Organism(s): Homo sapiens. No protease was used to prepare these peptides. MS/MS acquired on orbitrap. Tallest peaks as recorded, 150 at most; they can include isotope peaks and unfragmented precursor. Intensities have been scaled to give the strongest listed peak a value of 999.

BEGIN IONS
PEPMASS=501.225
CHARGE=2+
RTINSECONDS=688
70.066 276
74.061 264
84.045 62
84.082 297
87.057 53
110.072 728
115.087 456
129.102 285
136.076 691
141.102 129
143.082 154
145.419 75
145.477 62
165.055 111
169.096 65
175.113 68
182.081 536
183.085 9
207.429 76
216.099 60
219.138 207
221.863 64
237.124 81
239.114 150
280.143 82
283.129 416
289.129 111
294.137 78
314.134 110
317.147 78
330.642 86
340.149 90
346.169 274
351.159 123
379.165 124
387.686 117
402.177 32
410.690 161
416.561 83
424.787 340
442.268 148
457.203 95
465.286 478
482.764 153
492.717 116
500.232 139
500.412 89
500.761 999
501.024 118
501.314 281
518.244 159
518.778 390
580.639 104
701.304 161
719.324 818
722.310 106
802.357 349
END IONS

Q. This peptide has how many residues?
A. Peptide length = 9 residues.

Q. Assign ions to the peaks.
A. y1 +Y (182.081); y2 +T (283.129); y6 (722.310); b2 +AA (143.082); b3 +H (280.143); b5 +TH (518.244); b7 +SN (719.324); b8++ +T (410.690); y3-H2O (379.165); b6-H2O++ (294.137); b7-H2O++ (351.159); b8-H2O (802.357); b8-NH3++ (402.177); a2 (115.087); precursor-NH3++ (492.717); int. NT (216.099); int. HT (239.114); imm T (74.061); imm N (87.057); imm H (110.072); imm Y (136.076); y1 13C (183.085)

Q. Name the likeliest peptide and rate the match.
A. AAHTHSNTY (prob. 0.98)

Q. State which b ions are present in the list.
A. b2, b3, b5, b7 and b8.

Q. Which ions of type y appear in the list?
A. y1, y2 and y6.

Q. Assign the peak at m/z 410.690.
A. The m/z 410.690 peak is b8++, meaning the first 8 residues (AAHTHSNT), charge 2+.

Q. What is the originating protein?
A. Adenomatous polyposis coli protein (APC, P25054), residues 927 to 935.